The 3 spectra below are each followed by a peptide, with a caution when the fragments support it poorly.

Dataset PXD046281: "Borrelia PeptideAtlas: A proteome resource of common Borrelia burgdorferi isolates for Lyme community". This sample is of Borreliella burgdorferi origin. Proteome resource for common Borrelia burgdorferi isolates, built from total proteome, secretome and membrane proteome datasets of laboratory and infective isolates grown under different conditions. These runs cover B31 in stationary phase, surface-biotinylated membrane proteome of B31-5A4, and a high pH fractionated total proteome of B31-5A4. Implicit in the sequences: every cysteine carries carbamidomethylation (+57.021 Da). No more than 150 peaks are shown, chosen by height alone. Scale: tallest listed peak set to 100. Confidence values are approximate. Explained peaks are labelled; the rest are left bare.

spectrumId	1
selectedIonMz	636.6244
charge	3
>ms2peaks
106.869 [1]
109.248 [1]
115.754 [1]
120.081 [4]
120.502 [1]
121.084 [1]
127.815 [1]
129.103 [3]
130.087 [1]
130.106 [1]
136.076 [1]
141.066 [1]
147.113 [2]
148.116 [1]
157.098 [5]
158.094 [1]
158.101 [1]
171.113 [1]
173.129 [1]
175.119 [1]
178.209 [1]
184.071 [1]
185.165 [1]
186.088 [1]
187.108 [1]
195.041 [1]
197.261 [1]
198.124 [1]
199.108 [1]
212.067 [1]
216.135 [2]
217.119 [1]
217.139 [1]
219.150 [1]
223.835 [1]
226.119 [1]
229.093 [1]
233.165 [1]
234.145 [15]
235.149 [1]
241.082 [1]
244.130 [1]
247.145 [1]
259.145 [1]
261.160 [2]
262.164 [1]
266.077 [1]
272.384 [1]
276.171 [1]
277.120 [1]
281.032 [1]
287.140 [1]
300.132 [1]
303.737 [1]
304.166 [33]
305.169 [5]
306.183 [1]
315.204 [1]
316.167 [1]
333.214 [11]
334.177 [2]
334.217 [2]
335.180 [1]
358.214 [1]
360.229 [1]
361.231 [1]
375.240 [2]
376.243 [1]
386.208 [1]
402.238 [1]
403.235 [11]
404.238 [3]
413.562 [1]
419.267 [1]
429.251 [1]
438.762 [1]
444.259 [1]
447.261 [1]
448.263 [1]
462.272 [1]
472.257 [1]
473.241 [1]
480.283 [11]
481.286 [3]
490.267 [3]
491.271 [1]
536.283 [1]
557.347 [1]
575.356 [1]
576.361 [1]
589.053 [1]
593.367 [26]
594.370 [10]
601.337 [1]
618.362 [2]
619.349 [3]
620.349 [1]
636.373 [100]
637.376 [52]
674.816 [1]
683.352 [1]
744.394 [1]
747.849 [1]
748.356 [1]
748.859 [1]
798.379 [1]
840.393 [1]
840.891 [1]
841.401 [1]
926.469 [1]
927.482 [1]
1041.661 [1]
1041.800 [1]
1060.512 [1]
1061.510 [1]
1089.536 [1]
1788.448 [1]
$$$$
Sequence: no peptide assigned

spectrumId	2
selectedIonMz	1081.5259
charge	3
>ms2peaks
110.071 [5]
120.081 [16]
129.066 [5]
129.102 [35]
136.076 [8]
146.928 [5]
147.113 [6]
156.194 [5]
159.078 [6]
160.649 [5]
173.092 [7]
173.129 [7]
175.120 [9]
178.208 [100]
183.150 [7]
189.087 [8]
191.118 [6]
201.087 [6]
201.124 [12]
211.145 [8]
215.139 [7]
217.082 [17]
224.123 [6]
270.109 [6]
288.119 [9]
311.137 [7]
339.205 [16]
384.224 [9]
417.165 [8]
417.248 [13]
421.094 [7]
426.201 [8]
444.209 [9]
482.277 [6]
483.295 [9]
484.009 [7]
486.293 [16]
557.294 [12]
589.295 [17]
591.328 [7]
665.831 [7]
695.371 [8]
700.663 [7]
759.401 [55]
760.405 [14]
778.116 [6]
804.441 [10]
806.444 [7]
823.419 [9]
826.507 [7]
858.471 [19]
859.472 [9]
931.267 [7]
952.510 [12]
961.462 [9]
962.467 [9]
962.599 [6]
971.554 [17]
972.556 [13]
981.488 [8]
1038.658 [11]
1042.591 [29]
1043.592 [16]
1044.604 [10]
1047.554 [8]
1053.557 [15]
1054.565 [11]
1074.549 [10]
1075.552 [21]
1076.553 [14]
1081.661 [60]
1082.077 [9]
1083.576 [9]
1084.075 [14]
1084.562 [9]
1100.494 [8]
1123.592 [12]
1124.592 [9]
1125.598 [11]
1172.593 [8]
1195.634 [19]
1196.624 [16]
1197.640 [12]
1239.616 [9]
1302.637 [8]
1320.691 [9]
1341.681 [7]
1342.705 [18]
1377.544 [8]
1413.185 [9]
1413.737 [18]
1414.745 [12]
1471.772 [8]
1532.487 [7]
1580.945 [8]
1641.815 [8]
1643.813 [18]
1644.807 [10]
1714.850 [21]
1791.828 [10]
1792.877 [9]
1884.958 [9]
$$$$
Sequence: unknown

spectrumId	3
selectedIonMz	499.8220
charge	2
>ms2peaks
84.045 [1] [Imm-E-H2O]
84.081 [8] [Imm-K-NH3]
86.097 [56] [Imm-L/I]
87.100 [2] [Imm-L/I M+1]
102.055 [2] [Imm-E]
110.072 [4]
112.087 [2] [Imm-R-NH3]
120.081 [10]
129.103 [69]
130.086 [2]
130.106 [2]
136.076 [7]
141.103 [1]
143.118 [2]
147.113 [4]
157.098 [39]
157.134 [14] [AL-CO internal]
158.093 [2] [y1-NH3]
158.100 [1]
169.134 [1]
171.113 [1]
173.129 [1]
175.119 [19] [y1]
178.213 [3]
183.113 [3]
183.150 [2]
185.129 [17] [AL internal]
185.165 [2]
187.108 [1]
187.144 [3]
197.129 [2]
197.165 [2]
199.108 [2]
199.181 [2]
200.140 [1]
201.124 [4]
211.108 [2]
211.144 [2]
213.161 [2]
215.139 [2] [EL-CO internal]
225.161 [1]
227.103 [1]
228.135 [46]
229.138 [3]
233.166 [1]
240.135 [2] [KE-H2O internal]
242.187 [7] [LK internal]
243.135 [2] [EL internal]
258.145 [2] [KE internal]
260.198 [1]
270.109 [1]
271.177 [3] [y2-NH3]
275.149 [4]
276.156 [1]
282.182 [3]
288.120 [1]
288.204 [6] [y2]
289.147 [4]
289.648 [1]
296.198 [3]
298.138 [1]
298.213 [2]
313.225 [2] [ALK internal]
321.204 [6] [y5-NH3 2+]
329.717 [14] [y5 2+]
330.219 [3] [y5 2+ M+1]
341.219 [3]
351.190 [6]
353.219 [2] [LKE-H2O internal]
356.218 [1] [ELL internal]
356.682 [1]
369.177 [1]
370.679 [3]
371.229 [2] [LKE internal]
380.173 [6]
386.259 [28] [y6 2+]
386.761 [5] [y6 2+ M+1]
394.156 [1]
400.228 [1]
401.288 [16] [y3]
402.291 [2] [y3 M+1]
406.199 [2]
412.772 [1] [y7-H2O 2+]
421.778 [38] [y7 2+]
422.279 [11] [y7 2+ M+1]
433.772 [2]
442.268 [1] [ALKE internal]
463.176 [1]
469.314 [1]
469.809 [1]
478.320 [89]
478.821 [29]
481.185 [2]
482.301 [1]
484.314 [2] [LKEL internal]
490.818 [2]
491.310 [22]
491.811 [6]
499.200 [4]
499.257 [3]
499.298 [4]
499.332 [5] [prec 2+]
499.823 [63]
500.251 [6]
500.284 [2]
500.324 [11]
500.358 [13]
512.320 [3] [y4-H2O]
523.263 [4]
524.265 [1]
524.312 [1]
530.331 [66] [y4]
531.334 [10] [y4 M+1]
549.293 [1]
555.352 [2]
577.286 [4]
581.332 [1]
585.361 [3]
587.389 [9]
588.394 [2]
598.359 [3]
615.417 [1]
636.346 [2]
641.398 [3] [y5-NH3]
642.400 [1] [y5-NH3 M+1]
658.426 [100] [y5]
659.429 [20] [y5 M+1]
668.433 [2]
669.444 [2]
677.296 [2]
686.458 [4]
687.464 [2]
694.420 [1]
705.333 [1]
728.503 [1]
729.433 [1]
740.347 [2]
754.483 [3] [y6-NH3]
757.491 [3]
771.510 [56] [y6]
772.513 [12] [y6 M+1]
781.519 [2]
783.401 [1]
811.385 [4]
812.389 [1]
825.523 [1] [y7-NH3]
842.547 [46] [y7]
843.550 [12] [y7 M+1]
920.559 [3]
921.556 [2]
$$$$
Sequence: [Acetyl]-LALKELLR with an M+1 precursor
Certainty: 90%
Elemental formula: C46H84N12O12
Monoisotopic mass: 996.6332 Da